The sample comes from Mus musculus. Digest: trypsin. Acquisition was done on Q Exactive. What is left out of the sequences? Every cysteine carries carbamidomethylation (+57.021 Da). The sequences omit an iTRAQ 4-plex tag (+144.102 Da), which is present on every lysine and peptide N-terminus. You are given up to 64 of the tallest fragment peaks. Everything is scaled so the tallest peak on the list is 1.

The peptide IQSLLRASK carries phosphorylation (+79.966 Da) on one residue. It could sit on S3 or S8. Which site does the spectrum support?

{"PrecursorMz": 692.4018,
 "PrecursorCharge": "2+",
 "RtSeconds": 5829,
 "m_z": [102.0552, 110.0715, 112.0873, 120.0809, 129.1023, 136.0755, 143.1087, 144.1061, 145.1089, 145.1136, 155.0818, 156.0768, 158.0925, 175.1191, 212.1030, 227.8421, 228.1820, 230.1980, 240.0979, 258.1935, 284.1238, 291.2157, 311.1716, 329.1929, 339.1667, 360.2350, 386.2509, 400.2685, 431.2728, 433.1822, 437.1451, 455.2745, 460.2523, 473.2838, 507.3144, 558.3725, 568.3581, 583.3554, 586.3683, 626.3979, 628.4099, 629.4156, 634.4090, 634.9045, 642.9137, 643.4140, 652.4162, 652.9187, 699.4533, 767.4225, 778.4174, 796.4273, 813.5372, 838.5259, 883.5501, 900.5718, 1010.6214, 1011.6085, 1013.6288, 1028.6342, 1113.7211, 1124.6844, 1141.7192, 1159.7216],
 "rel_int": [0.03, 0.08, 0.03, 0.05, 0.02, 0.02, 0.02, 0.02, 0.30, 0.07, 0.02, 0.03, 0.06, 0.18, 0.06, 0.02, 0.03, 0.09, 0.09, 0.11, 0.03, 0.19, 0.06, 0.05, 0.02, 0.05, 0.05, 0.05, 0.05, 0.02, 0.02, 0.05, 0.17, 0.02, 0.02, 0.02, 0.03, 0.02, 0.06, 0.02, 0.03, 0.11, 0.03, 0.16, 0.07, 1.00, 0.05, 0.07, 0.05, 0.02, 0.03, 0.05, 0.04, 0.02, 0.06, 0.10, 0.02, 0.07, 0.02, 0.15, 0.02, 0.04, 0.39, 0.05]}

The site is S8, that is, IQSLLRAS(+79.97)K. Putting the modification on S8 matches b3 at 473.2838, b4 at 586.3683 and b5 at 699.4533; putting it on S3 does not.

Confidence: almost certain
Assignments:
112.09	imm(R-NH3)
145.11	tag ion
230.20	a1
258.19	b1
291.22	y1
360.24	y2-H3PO4
386.25	b2
431.27	y3-H3PO4
455.27	b3-H2O
473.28	b3
558.37	a4
568.36	b4-H2O
586.37	b4
643.41	parent-H3PO4++
699.45	b5
813.54	y6-H3PO4
838.53	b6-NH3
900.57	y7-H3PO4
1028.63	y8-H3PO4